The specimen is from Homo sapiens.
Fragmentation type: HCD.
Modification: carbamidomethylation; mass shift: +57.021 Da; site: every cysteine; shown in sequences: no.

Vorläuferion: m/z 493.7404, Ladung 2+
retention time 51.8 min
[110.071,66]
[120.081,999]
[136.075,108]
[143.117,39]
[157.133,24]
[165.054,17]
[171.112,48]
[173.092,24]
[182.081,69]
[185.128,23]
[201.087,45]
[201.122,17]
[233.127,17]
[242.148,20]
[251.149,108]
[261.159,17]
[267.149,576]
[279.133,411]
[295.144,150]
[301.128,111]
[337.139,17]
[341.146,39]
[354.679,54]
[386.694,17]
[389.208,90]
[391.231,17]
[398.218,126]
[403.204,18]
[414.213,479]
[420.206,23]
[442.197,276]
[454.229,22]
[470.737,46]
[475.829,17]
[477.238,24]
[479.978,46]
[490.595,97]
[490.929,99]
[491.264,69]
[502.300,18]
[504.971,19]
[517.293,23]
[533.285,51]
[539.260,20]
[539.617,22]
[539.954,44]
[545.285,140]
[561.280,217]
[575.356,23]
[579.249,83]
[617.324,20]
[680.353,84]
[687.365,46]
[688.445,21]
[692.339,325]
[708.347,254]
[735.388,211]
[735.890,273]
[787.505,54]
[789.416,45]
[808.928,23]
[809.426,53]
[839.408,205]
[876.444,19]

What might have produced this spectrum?
  FFIHYPY: 0.99

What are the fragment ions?
110.071	immonium H
120.081	immonium F
136.075	immonium Y
182.081	y1
251.149	int. IH
261.159	int. FI
267.149	a2
279.133	y2
295.144	b2
301.128	int. HY
354.679	b5++
398.218	int. FIH
403.204	b6++
414.213	int. IHY
420.206	y6++
442.197	y3
517.293	a4
545.285	b4
561.280	int. FIHY
579.249	y4
680.353	a5
692.339	y5
708.347	b5
839.408	y6